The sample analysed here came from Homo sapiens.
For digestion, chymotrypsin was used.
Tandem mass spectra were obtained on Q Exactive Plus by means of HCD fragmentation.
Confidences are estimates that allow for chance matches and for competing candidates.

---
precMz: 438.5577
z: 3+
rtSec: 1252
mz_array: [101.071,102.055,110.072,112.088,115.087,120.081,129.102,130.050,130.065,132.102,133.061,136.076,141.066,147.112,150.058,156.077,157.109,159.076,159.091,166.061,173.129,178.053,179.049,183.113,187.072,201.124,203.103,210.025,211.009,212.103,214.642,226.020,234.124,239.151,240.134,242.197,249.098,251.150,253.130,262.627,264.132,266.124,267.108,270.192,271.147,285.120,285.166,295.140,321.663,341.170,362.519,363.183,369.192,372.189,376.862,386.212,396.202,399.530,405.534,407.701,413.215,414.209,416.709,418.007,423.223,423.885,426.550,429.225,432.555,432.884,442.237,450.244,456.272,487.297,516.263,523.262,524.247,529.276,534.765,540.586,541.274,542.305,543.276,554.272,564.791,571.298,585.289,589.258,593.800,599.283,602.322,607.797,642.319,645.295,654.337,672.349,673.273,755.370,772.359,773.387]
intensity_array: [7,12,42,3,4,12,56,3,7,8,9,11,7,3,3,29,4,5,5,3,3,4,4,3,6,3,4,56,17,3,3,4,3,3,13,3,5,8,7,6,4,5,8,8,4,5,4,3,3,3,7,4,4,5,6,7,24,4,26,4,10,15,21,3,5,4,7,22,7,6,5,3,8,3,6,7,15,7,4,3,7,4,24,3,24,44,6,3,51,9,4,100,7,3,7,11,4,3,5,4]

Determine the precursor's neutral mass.
Mass (neutral) 1312.651 Da, computed as (m/z − 1.00728) × 3.

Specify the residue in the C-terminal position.
Histidine, symbol H.

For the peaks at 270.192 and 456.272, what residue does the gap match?
It works out to 186.080, which fits tryptophan (W) (residue mass 186.079).

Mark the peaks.
156.077,y1
285.120,y2
413.215,y3
541.274,y4
642.319,y5
321.663,y5^2
372.189,y6^2
270.192,b2
456.272,b3
571.298,b4
672.349,b5
773.387,b6
267.108,y2-H2O
523.262,y4-H2O
524.247,y4-NH3
262.627,y4-NH3^2
363.183,y6-H2O^2
554.272,b4-NH3
654.337,b5-H2O
242.197,a2
432.555,prec-H2O^3
432.884,prec-NH3^3
101.071,imm Q
102.055,imm E
110.072,imm H
112.088,imm R-NH3
159.091,imm W

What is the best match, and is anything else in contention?
RIWDTTQKEH (prob. 99%)

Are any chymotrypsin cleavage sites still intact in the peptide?
The chain stayed uncut after W3, which makes 1.

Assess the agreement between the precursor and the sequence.
Theoretical m/z = 438.5581, thus error = -0.9 ppm.